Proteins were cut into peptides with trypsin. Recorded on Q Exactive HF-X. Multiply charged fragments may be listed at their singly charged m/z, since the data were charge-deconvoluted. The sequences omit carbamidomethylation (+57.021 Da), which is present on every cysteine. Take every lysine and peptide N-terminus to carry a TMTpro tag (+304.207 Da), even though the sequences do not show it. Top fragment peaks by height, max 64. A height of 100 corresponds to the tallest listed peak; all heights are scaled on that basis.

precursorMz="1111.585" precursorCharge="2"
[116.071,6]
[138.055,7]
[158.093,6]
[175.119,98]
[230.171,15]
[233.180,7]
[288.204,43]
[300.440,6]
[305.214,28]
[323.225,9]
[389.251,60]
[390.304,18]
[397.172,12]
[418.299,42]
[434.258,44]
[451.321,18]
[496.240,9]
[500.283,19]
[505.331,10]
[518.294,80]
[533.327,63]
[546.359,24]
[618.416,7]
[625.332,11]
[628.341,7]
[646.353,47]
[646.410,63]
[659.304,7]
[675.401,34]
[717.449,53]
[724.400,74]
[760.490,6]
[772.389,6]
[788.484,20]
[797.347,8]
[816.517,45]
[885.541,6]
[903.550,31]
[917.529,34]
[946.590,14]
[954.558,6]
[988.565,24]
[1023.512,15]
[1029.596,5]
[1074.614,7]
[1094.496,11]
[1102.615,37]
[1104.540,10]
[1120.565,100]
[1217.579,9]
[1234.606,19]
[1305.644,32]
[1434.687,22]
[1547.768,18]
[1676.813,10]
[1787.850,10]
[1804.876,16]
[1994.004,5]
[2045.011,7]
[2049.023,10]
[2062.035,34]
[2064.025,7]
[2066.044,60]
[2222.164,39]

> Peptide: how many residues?
17 residues in total.

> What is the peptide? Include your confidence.
  LQELEANPPSDVYLSSR | almost certain

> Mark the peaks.
y1 175.119 | y5 625.332 | y6 724.400 | y9 1023.512 | y10 1120.565 | y11 1234.606 | y12 1305.644 | y13 1434.687 | y14 1547.768 | y15 1676.813 | y16 1804.876 | b1 418.299 | b2 546.359 | b3 675.401 | b4 788.484 | b5 917.529 | b6 988.565 | b7 1102.615 | y1-NH3 158.093 | y11-NH3 1217.579 | y16-NH3 1787.850 | a1 390.304 | a4 760.490 | a7 1074.614 | parent 2222.164 | internal PPSD 397.172 | internal PPSDV 496.240 | internal PPSDVY 659.304 | intact tag 305.214

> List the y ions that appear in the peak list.
y1, y5, y6, y9, y10, y11, y12, y13, y14, y15 and y16.